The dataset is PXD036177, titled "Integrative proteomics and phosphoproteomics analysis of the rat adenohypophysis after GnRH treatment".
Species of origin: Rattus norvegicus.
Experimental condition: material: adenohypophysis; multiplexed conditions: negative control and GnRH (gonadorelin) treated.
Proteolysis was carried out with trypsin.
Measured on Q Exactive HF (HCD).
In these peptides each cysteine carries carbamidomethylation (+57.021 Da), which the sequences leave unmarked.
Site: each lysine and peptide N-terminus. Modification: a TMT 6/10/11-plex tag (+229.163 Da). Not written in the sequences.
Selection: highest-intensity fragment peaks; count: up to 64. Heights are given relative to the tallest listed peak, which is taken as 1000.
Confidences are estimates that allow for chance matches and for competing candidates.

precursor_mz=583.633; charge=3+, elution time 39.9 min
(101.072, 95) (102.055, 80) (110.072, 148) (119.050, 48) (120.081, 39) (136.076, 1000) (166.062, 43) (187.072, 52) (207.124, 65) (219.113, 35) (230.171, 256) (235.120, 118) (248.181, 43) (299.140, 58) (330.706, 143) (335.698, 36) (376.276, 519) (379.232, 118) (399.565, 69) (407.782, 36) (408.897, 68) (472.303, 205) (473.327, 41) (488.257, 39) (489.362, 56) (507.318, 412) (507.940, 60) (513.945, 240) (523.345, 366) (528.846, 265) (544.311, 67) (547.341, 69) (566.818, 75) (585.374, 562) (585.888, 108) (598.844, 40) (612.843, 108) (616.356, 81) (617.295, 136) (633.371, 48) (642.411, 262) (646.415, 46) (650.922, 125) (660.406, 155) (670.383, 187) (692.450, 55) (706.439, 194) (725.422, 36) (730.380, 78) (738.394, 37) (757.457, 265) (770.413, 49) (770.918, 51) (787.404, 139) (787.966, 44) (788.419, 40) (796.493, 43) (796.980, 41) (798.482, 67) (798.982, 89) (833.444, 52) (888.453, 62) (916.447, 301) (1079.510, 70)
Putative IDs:
- EEELGEYYMK (prob. 0.99)
Modified residues: only the fixed ones
Chemical formula: C73[13C]8H123N13[15N]2O25S
Calculated monoisotopic mass: 1747.8744 Da
Matched intensity: 39%
Bond coverage: 8 of 9
Taxon: Rattus norvegicus
Peaks accounted for: 102.06 (imm(E)) | 136.08 (imm(Y)) | 230.17 (cleaved tag) | 335.70 (y3 2+) | 376.28 (y1) | 488.26 (b2) | 507.32 (y2) | 617.30 (b3) | 670.38 (y3) | 730.38 (b4) | 787.40 (b5) | 833.44 (y4) | 888.45 (a6) | 916.45 (b6) | 1079.51 (b7)